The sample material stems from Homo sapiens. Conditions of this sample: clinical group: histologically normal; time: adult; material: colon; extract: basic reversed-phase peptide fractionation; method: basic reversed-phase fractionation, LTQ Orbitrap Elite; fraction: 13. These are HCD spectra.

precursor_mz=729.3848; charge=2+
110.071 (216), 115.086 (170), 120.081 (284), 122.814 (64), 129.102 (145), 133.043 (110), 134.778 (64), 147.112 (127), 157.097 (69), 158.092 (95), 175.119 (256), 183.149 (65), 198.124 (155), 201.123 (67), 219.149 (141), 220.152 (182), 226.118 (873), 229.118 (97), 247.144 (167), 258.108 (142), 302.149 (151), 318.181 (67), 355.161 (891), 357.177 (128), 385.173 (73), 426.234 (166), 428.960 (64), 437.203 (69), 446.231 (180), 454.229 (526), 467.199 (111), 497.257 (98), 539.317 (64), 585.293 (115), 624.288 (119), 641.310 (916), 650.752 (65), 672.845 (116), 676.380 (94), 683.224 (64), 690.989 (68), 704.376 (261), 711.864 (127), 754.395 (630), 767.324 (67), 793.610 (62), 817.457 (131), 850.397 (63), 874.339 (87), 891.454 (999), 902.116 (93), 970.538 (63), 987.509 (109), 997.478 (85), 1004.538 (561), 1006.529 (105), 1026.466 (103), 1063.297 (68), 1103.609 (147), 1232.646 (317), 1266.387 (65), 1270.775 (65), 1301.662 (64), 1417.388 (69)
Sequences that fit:
1. PQEVLHIGSAHNR, 99%
Chemical formula: C62H100N22O19
Error: +1.1 ppm
Bonds covered: 8 of 12
Source protein: PDZ and LIM domain protein 1 (PDLIM1, O00151)
Taxon: Homo sapiens
Measured neutral mass: 1456.755 Da
Order not fixed by the main ion series: P1-Q2, G8-S9, A10-N12
Peak assignments:
y1	175.119
y4	497.257
y6	641.310
y7	754.395
y8	891.454
y8++	446.231
y9	1004.538
y10	1103.609
y11	1232.646
b2	226.118
b3	355.161
b4	454.229
b6	704.376
b7	817.457
y1-NH3	158.092
y6-NH3	624.288
y9-NH3	987.509
b4-NH3	437.203
a2	198.124
a4	426.234
a6	676.380
int EV-CO	201.123
int EV	229.118
int QE	258.108
int QEV	357.177
imm H	110.071